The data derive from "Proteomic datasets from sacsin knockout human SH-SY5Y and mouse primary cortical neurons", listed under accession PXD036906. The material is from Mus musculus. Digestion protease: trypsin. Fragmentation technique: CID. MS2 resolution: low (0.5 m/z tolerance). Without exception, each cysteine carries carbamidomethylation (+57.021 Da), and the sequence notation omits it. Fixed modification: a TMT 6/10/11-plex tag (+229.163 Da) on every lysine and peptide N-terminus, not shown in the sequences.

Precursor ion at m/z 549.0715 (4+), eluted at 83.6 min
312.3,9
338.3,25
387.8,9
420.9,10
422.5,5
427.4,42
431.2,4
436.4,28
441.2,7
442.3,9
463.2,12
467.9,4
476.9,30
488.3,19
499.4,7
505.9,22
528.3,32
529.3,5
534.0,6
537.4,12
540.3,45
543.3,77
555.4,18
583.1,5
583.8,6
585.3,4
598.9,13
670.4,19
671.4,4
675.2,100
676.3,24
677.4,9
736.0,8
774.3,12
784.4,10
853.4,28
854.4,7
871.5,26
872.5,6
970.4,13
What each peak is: 420.9 [y5 2+], 505.9 [y7 2+], 555.4 [y8 2+], 598.9 [y9 2+], 442.3 [y10 3+], 537.4 [y13 3+], 585.3 [b3], 488.3 [y2-NH3], 534.0 [b8-H2O 2+]
Assignment: IIEINGQSVVATPHEK
Reliability: 90%
Not ruled out: none in contention
PTMs: only the fixed ones
Theoretical neutral mass: 2192.2571 Da
Error: -0.1 ppm
Explained intensity: 15%
Backbone bonds with an ion: 6 of 15
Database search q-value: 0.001
Species: Mus musculus